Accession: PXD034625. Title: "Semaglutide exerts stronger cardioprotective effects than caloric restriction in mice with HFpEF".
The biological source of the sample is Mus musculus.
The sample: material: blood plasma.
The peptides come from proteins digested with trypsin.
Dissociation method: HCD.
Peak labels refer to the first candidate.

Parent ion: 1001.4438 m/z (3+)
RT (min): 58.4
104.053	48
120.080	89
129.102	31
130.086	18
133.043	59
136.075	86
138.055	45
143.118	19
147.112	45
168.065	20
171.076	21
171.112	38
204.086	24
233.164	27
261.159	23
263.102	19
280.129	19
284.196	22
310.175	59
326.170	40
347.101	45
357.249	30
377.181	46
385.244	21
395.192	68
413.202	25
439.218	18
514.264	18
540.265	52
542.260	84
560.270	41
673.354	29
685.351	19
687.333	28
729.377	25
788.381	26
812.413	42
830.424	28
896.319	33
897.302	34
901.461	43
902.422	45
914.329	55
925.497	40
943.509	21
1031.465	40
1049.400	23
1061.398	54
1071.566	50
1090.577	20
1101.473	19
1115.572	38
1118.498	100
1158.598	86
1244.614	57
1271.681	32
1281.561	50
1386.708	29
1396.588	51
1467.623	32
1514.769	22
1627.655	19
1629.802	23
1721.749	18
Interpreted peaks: y1 = 147.112, y2 = 310.175, y3 = 439.218, y4 = 540.265, y5 = 687.333, y6 = 788.381, y7 = 902.422, y8 = 1031.465, y9 = 1118.498, y10 = 1281.561, y11 = 1396.588, y12 = 1467.623, y13 = 1627.655, b3 = 326.170, b4 = 413.202, b5 = 560.270, b6 = 673.354, b10 = 1115.572, b11 = 1244.614, b15 = 1721.749, y1-H2O = 129.102, y1-NH3 = 130.086, y9-NH3 = 1101.473, b4-H2O = 395.192, b5-H2O = 542.260, internal FI-CO = 233.164, internal FI = 261.159, internal C[Carbamidomethyl]AD = 347.101, immonium M = 104.053, immonium F = 120.080, immonium C(cam) = 133.043, immonium Y = 136.075
Hits:
- [Gln->pyro-Glu]-QLTSFIEKGQEMC[Carbamidomethyl]ADYSENTFTEYK | high, 99%
Molecular formula: C131H192N30O47S2
Theoretical neutral mass: 3001.2998 Da
Mass error: +3.3 ppm
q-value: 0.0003
Protein match: Vitamin D-binding protein (Gc, P21614)
Position in protein: 395-419